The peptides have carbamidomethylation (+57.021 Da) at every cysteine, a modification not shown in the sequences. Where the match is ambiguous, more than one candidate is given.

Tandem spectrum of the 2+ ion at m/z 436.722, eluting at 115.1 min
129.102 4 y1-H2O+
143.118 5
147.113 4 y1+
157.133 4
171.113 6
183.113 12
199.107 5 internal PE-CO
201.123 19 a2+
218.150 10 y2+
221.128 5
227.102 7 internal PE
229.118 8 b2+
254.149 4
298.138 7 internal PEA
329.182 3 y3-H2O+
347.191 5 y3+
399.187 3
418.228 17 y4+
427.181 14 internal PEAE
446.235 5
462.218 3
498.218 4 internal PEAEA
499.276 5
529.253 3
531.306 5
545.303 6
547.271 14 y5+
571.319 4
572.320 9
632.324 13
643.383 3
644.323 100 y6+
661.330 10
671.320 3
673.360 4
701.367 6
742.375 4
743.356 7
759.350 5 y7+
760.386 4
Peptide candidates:
#1 LDPEAEAK - 0.99
PTMs: none
Formula: C37H61N9O15
Calculated monoisotopic mass: 871.4287 Da
Share of listed intensity explained: 62%
Cleavages seen: 7 of 7
Termini: one end was not made by the enzyme

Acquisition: Derived from Schaalia odontolytica. The study asks how association with the ultrasmall epibiont Saccharibacteria (TM7) changes its host bacterium Schaalia odontolytica XH001 and its ability to induce periodontal inflammation. Cell wall proteomes of XH001 cultures with and without the TM7 epibiont (5 biological replicates each) were compared by nanoLC-MS/MS. Recorded for this sample: material: cell wall; medium: brain heart infusion (BHI) broth; time: 24 h growth; extract: mutanolysin-released cell wall proteins. Proteins were cut into peptides with trypsin. The spectra were recorded on Orbitrap Fusion.